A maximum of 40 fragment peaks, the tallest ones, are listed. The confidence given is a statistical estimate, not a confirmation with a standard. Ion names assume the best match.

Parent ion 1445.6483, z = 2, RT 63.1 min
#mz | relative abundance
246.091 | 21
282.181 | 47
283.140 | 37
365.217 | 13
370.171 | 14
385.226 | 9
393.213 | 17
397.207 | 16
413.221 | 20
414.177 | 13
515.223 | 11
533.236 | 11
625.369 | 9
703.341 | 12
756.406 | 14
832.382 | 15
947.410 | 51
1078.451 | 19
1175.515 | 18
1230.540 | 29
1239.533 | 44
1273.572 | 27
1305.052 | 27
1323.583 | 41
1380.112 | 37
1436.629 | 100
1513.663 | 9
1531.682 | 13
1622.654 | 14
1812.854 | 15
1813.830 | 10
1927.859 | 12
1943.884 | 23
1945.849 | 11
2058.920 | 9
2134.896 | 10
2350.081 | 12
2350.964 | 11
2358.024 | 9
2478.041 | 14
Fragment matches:
1943.884,y17
2058.920,y18 +D
832.382,b6
947.410,b7 +D
1436.629,prec-H2O 2+
Rank 1: KWWMEADEPWQTLACCMEVAHAVR
Estimated probability: 60%
Measured neutral mass: 2889.282 Da

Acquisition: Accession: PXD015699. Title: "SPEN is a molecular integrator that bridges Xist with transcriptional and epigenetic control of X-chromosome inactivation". Derived from Mus musculus. Recorded for this sample: material: nuclear extract; extract: GFP-trap immunoprecipitate. Proteins were proteolysed with trypsin. Mass spectrometer: Q Exactive HF-X. Fragmentation method: HCD.